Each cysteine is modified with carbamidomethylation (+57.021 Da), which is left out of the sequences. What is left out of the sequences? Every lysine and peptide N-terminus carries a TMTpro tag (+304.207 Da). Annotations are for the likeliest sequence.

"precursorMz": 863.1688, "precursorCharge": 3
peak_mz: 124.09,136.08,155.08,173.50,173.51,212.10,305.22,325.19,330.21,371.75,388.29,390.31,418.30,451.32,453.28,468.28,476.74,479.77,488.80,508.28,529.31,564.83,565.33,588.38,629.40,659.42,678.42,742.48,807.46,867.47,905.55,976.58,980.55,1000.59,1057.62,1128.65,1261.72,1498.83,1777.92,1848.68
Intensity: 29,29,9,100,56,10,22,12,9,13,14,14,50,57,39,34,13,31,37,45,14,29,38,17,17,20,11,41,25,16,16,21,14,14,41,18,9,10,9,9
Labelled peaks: imm Y (136.08), internal GP (155.08), internal PN (212.10), tag ion (305.22), internal PNI (325.19), y3++ (330.21), a1 (390.31), b1 (418.30), y1 (451.32), y7++ (529.31), y8++ (564.83), y8++ 13C (565.33), y2 (588.38), b3 (629.40), y3 (659.42), b4 (742.48), b5 (905.55), b6 (976.58), y6 (1000.59), y7 (1057.62), y8 (1128.65), b9 (1261.72), y12 (1498.83)
Hits:
1) IPNIYAIGDVVAGPMLAHK - 0.99
Monoisotopic mass: 2586.4853 Da; Precursor error: -0.3 ppm; Intensity explained: 51%; Cleavages seen: 13 of 18; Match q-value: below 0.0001; Protein's organism: Mus musculus; Observed mass: 2586.485 Da; Order taken from the database: P2-N3, G8-D9, P14-L16

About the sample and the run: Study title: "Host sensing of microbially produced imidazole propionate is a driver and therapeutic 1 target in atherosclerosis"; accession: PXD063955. Biological source: Mus musculus. The study tests whether the microbial metabolite imidazole propionate (ImP) drives atherosclerosis through the imidazoline-1 receptor in myeloid cells. Mouse bone marrow-derived macrophages and embryonic fibroblasts were treated in vitro with or without ImP (10 µM), with or without the receptor antagonist AGN192403, for 3 h, then analysed by proteomics and phosphoproteomics. The protease here was trypsin. The mass spectrometer used was Orbitrap Fusion, with HCD as the fragmentation method.